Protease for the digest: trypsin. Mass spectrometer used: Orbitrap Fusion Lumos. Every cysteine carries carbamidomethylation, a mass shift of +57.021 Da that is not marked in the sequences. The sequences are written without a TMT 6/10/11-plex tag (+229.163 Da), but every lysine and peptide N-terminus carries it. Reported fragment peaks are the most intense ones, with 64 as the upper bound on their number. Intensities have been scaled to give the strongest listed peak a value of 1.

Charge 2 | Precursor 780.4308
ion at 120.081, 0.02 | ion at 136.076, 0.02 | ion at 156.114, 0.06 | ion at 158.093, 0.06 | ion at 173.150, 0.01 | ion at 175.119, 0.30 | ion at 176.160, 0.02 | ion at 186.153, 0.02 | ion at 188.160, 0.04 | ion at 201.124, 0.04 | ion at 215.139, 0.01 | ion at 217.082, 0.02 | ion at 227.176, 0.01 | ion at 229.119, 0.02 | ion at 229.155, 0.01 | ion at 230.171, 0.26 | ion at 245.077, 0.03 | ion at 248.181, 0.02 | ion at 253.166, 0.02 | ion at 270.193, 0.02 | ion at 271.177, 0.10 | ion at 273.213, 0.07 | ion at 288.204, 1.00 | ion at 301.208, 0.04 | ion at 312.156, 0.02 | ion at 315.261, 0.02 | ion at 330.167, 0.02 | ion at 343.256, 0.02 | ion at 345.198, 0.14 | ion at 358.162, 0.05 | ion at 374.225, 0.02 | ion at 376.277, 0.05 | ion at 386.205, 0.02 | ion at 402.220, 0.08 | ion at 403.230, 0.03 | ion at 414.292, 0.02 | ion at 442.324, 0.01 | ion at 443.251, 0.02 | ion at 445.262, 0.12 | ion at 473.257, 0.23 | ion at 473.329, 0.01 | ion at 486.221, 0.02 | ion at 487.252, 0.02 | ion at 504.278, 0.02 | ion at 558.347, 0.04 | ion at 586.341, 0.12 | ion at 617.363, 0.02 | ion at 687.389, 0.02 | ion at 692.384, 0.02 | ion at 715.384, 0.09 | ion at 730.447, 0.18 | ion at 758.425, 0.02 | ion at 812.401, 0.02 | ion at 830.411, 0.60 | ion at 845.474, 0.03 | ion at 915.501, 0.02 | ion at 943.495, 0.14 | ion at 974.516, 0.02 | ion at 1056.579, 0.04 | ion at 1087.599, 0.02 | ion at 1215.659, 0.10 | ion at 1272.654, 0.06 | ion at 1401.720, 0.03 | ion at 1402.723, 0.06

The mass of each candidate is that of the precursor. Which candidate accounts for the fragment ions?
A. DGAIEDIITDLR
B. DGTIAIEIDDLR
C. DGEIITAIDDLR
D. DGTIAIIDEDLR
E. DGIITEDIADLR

DGAIEDIITDLR, labeled A.

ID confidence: confident
Matched peaks:
ion	m/z
y1-NH3+	158.093
y1+	175.119
int DI-CO	201.124
int IT	215.139
int TD	217.082
int II	227.176
int DI	229.119
intact tag	230.171
int ED	245.077
y2-H2O+	270.193
y2-NH3+	271.177
y2+	288.204
int ITD-H2O	312.156
int ITD	330.167
b1+	345.198
int IED	358.162
a2+	374.225
y3-NH3+	386.205
b2+	402.220
y3+	403.230
int DIIT	443.251
a3+	445.262
b3+	473.257
y4-NH3+	487.252
y4+	504.278
a4+	558.347
b4+	586.341
y5+	617.363
a5+	687.389
b5+	715.384
y6+	730.447
b6-H2O+	812.401
b6+	830.411
y7+	845.474
a7+	915.501
b7+	943.495
y8+	974.516
b8+	1056.579
y9+	1087.599
y11+	1215.659
b10+	1272.654